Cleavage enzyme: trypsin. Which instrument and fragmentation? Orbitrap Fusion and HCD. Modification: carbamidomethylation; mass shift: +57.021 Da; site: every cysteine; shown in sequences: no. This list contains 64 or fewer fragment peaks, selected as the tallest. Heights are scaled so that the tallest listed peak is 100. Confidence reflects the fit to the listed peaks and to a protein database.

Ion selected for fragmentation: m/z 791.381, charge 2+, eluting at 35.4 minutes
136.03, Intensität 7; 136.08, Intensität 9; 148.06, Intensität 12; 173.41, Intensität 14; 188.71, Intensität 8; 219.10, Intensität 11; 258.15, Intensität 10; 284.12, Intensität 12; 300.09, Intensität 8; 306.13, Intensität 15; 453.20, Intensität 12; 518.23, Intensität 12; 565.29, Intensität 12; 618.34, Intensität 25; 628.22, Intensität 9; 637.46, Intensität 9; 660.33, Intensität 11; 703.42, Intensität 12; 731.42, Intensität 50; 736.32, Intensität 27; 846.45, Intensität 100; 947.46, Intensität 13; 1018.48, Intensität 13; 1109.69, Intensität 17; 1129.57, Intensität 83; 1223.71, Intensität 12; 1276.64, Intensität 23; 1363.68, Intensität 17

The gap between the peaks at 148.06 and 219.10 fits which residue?
A residue mass of 71.04, that of alanine (A), matches the observed gap of 71.04.

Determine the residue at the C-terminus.
Glutamate [E].

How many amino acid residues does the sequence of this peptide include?
It contains 14 residues.

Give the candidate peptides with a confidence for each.
RSQFVIDPGEFSAE (99%)

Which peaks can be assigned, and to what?
148.06 = y1, 219.10 = y2, 284.12 = PGE internal, 306.13 = y3, 453.20 = y4, 518.23 = PGEFS internal, 565.29 = b10++, 618.34 = b5, 731.42 = b6, 736.32 = y7, 846.45 = b7, 1129.57 = b10, 1276.64 = b11, 1363.68 = b12

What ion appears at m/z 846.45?
The peak at m/z 846.45 comes from b7, that is, the first 7 residues (RSQFVID), charge 1+.

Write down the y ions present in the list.
y1, y2, y3, y4 and y7.

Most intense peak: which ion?
The m/z 846.45 peak is b7, meaning the first 7 residues (RSQFVID), charge 1+.